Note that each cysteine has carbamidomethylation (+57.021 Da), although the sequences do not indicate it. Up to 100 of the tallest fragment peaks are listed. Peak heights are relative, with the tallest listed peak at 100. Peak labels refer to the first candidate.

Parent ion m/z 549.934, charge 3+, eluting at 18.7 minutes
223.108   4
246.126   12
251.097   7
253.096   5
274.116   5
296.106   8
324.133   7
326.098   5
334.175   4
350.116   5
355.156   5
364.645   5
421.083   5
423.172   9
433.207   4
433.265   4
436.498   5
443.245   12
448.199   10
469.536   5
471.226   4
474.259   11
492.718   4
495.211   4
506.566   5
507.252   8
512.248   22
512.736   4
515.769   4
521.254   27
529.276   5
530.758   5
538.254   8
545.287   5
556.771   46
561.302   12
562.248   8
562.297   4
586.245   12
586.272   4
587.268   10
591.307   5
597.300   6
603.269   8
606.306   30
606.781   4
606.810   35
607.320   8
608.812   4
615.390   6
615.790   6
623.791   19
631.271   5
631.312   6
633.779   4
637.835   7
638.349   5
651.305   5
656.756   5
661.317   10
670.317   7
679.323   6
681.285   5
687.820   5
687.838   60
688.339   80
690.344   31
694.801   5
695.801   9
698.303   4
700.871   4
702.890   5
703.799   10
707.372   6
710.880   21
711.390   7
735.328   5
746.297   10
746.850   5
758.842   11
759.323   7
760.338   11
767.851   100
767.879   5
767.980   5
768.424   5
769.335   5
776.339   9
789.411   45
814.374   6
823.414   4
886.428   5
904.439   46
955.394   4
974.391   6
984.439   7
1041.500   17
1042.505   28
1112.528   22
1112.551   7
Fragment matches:
y12(2+)	767.85
y11(2+) iso1	688.34
y11(2+)	687.84
y7	904.44
y9(2+)	556.77
y6	789.41
y10(2+) iso1	606.81
y5	690.34
y10(2+)	606.31
y8(2+)	521.25
y9	1112.53
y8-18(2+)	512.25
y8	1041.50
y4	561.30
a2	246.13
y12-18(2+)	758.84
internal CYV	423.17
internal AHD	324.13
y11-17(2+)	679.32
y10-18(2+)	597.30
y7-18	886.43
internal YVA	334.18
y8-17(2+)	512.74
Sequence: LCYVAHDVEEERK 99%
Modified residues: only the fixed ones
Elemental formula: C70H110N20O24S
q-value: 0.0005
Neutral mass: 1646.780 Da
Order not fixed by the main ion series: E10-K13

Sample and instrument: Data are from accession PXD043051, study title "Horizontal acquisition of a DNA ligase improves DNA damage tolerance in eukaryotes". Source organism: Adineta vaga. Digested with trypsin. Mass spectrometer: timsTOF Pro.